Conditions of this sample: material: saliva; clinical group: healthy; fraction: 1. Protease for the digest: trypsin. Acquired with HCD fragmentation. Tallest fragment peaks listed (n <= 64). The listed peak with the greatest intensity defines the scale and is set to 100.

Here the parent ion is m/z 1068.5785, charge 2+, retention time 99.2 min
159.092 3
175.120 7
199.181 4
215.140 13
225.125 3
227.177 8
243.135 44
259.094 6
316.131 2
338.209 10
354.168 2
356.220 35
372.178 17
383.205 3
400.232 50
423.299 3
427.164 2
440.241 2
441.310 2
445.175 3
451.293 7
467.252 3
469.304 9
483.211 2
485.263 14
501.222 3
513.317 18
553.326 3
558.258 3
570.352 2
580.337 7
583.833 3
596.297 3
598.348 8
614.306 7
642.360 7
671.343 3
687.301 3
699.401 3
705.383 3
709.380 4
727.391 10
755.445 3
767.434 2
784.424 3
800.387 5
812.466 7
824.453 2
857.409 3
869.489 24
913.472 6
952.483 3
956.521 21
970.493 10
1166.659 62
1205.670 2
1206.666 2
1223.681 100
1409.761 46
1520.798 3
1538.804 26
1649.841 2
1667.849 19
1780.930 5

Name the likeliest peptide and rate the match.
Q(deam)LLLEEWGPLSGGLELPQR [secure]

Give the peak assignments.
[(159.092, "W immonium"), (175.120, "y1+"), (199.181, "int. LL-CO"), (215.140, "a2+"), (225.125, "b2-H2O+"), (227.177, "int. LL"), (243.135, "b2+"), (259.094, "int. EE"), (316.131, "int. EW"), (338.209, "b3-H2O+"), (354.168, "int. LEE-H2O"), (356.220, "b3+"), (372.178, "int. LEE"), (383.205, "y3-NH3+"), (400.232, "y3+"), (427.164, "int. EEW-H2O"), (441.310, "a4+"), (445.175, "int. EEW"), (451.293, "b4-H2O+"), (469.304, "b4+"), (485.263, "int. LLEE"), (513.317, "y4+"), (558.258, "int. LEEW"), (570.352, "a5+"), (580.337, "b5-H2O+"), (583.833, "y11++"), (598.348, "b5+"), (642.360, "y5+"), (699.401, "a6+"), (705.383, "y13++"), (709.380, "b6-H2O+"), (727.391, "b6+"), (755.445, "y6+"), (812.466, "y7+"), (869.489, "y8+"), (913.472, "b7+"), (952.483, "b8-H2O+"), (956.521, "y9+"), (970.493, "b8+"), (1166.659, "y11+"), (1205.670, "y12-H2O+"), (1206.666, "y12-H2O+ iso1"), (1223.681, "y12+"), (1409.761, "y13+"), (1520.798, "y14-H2O+"), (1538.804, "y14+"), (1649.841, "y15-H2O+"), (1667.849, "y15+"), (1780.930, "y16+")]

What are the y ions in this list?
y1, y3, y4, y5, y6, y7, y8, y9, y11, y12, y13, y14, y15 and y16.

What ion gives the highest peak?
It is y12+ at m/z 1223.681: the last 12 residues (GPLSGGLELPQR), charge 1+.

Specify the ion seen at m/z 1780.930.
The ion y16+ gives the peak at m/z 1780.930; it corresponds to the last 16 residues (LEEWGPLSGGLELPQR), charge 1+.

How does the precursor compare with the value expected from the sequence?
The m/z should be 1068.5704 in theory, so the error is +7.6 ppm.